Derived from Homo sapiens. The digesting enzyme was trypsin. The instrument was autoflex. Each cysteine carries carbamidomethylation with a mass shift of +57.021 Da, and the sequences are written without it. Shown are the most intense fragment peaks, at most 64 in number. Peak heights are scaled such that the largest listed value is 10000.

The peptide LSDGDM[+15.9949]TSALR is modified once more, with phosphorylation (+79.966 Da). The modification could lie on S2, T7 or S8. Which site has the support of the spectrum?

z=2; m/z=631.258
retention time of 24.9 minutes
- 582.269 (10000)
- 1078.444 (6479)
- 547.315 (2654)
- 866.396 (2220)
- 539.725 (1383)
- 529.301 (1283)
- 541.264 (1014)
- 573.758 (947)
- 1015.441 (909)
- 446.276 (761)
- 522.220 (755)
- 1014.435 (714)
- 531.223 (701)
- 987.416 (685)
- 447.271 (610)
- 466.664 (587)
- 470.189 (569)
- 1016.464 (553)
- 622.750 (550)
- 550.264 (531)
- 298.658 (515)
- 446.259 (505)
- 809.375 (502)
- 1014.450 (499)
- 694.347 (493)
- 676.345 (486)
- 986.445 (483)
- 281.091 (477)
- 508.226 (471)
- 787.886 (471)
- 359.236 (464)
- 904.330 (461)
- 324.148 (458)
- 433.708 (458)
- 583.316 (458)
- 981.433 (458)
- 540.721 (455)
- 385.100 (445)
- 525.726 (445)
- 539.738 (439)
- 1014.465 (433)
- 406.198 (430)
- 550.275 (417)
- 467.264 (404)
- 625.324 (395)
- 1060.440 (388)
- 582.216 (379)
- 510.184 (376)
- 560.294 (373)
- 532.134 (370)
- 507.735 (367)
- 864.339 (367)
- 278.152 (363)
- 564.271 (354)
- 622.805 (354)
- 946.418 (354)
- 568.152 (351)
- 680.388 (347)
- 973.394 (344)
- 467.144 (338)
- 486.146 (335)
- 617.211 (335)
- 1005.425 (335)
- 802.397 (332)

The fragment evidence, y5 at 547.315, y7 at 809.375 and y8 at 866.396, agrees with S2 but not with T7. The assignment to S2 agrees with y4 at 446.276, y5 at 547.315 and y8 at 866.396, while the assignment to S8 does not. The peptide is LS[+79.9663]DGDM[+15.9949]TSALR, with the modification on S2.

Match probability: 99%
Peak annotations: {"b2": 281.091, "y3": 359.236, "y8^2": 433.708, "y4": 446.276, "b5-H3PO4": 470.189, "y10-H3PO4^2": 525.726, "y5-H2O": 529.301, "y5": 547.315, "b5": 568.152, "parent-H3PO4^2": 582.269, "b6-H3PO4": 617.211, "parent-NH3^2": 622.750, "y6-H2O": 676.345, "y6": 694.347, "y8-CH4SO": 802.397, "y7": 809.375, "y8": 866.396, "y9": 981.433}